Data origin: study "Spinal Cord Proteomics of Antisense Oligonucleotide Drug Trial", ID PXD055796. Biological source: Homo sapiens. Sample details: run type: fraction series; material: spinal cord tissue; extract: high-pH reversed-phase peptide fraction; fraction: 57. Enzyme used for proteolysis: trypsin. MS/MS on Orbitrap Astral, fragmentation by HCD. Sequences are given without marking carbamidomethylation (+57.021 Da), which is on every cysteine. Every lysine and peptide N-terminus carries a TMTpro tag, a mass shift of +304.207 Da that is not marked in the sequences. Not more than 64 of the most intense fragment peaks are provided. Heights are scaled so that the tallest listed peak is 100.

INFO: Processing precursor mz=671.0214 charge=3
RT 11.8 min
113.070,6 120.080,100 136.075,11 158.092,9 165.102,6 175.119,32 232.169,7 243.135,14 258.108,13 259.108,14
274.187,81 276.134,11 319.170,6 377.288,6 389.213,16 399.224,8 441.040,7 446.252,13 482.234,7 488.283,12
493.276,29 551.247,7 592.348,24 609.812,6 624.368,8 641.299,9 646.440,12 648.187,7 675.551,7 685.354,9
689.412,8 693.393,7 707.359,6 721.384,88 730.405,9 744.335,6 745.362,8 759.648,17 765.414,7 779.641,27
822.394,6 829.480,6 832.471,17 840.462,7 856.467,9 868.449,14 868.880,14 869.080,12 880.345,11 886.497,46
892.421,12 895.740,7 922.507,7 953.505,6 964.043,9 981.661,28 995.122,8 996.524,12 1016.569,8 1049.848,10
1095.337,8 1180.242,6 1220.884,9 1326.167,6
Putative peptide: GMVEFQEGVELVDVR 99%
PTMs: only the fixed ones
Calculated mass: 2010.0417 Da
Error: +0.3 ppm
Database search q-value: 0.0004
Taxon: Homo sapiens
Measured neutral mass: 2010.042 Da
Residues whose order the peaks leave open: G1-M2, E10-L11
Ion assignments: 175.12 is y1 | 274.19 is y2 | 389.21 is y3 | 488.28 is y4 | 730.41 is y6 | 829.48 is y7 | 886.50 is y8 | 493.28 is b2 | 592.35 is b3 | 721.38 is b4 | 868.45 is b5 | 996.52 is b6 | 158.09 is y1-NH3 | 693.39 is a4 | 840.46 is a5 | 243.14 is EL internal | 258.11 is QE internal | 276.13 is FQ internal | 399.22 is GVEL internal | 120.08 is F immonium